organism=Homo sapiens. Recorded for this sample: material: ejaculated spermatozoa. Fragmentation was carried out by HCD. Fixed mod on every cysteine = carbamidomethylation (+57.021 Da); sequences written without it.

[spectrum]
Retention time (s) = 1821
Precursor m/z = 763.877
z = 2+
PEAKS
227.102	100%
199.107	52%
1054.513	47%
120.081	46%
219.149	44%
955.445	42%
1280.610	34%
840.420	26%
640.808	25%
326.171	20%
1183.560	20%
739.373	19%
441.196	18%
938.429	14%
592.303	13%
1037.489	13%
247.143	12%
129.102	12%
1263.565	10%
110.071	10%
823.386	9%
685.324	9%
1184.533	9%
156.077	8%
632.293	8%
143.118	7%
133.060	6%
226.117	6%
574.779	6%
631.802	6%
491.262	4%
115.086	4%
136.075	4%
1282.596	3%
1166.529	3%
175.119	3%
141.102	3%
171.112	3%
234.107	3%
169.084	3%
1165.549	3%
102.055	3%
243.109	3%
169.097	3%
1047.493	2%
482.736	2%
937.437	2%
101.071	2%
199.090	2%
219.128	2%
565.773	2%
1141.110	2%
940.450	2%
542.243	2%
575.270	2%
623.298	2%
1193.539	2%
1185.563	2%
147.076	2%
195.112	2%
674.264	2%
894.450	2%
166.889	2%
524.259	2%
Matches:
- FVPEVDTFTRTTN - 99%
Theoretical neutral mass: 1525.7413 Da
Share of listed intensity explained: 78%
Backbone bonds with an ion: 9 of 12
Species: Homo sapiens
Observed mass: 1525.739 Da
Residues whose order the peaks leave open: F1-V2, T9-T11
Fragment annotation: internal PE at 227.102; internal PE-CO at 199.107; y9 at 1054.513; F immonium at 120.081; a2 at 219.149; y8 at 955.445; y11 at 1280.610; y7 at 840.420; y11++ at 640.808; internal VPE at 326.171; y10 at 1183.560; y6 at 739.373; internal PEVD at 441.196; y5 at 592.303; y9-NH3 at 1037.489; b2 at 247.143; y7-NH3 at 823.386; y11-NH3++ at 632.293; y1 at 133.060; y11-H2O++ at 631.802; y10-NH3 at 1166.529; y2 at 234.107; y10-H2O at 1165.549; E immonium at 102.055; y8-H2O at 937.437; internal PEVDT at 542.243